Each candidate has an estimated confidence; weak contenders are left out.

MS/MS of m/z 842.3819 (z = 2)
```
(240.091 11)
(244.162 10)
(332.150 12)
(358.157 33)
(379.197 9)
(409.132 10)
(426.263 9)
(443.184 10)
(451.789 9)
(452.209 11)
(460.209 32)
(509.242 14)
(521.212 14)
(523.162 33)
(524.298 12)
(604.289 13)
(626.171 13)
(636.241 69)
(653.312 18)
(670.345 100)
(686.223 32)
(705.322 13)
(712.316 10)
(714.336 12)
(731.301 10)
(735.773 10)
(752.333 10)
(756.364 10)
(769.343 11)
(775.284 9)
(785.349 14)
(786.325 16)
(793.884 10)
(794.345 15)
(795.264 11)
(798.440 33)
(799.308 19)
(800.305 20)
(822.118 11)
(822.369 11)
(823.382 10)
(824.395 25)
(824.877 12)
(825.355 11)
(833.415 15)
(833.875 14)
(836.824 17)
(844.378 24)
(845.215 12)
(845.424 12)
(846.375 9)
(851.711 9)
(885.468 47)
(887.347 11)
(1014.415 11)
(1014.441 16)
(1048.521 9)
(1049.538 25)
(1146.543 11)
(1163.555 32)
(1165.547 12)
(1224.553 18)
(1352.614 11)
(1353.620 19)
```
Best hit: IDEYDYSKPIQGQQ
Probability correct: 99%
Mods: none; Precursor mass error: -17.5 ppm; Backbone bonds with an ion: 10 of 13; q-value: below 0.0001; Measured neutral mass: 1682.749 Da; Residues whose order the peaks leave open: I1-E3, P9-I10
Peak assignments: 332.15 y3; 358.16 b3; 426.26 int. SKPI; 443.18 y4-NH3; 460.21 y4; 521.21 b4; 523.16 int. DEYD; 636.24 b5; 653.31 y6-NH3; 670.35 y6; 705.32 b12(2+); 769.34 b13(2+); 798.44 y7; 799.31 b6; 800.31 b6 13C; 833.88 precursor-NH3(2+); 885.47 y8; 1014.44 b8; 1048.52 y9; 1146.54 y10-NH3; 1163.56 y10; 1224.55 b10; 1352.61 b11

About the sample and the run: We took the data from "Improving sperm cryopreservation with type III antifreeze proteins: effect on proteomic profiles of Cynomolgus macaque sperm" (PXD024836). Experimental condition: organism: Macaca fascicularis; material: sperm. Digestion: trypsin. Spectra were acquired on timsTOF Pro.